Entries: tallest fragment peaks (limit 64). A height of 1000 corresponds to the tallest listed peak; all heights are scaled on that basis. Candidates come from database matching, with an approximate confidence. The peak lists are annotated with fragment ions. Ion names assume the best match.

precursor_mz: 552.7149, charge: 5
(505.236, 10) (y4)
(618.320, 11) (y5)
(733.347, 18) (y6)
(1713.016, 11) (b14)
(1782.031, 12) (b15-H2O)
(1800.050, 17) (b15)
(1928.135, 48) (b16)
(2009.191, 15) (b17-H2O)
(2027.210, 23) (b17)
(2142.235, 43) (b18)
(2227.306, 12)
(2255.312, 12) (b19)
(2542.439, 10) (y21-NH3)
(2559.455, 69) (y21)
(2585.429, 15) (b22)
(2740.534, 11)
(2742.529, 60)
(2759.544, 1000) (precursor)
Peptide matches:
1) AEPRKSRRKLMVIFSKVDLNTDR	fairly confident, 90%
Share of listed intensity explained: 94% | Cleavages seen: 8 of 22 | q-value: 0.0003 | Measured neutral mass: 2758.538 Da | Residues the ladder does not order: A1-E2, P3-F14, N20-D22

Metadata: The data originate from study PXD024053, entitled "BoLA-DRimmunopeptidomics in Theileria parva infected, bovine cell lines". Sample organism: Bos taurus. Enzyme: none (no digestion step).